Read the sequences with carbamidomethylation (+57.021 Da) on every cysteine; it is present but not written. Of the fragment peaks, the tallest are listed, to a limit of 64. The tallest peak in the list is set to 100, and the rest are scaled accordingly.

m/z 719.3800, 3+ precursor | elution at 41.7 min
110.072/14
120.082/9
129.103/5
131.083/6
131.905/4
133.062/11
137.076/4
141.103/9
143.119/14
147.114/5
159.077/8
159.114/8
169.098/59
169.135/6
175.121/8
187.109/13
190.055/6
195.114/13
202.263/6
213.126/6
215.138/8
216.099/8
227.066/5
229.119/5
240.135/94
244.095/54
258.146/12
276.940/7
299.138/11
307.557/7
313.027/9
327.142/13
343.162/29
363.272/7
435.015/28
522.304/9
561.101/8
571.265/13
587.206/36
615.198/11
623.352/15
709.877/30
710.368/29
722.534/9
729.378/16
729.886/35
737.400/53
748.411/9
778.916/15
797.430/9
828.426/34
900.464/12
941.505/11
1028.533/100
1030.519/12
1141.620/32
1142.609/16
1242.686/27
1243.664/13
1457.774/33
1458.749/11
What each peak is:
ion	m/z
y3 +HNG	327.142
y5 +PF	571.265
y7 +TR	828.426
y8 +L	941.505
y9 +S	1028.533
y10 +I	1141.620
y13 +SQT	1457.774
y13++	729.378
y14++ +V	778.916
y16++ +DQ	900.464
b2 +VS	187.109
b3 +A	258.146
b2-H2O	169.098
b3-H2O	240.135
a2	159.114
internal SA-CO	131.083
internal SA	159.077
internal TI	215.138
internal SQ	216.099
internal DQ	244.095
internal VDQ	343.162
immonium H	110.072
immonium F	120.082
Candidate: VSAVDQVSQTISLTRPFHNG
Conf.: firm
Modified residues: none
Molecular formula: C93H150N28O31
Monoisotopic mass: 2155.1022 Da
Mass error: +7.4 ppm
Source protein: Enhancer of mRNA-decapping protein 3 (EDC3, Q96F86)
Position in protein: 25-44
Observed mass: 2155.118 Da
Order not shown by the fragments: V1-S2, D5-Q6, S8-T10, T14-R15, P16-F17, H18-G20

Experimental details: The biological material was derived from Homo sapiens. Ions fragmented via HCD.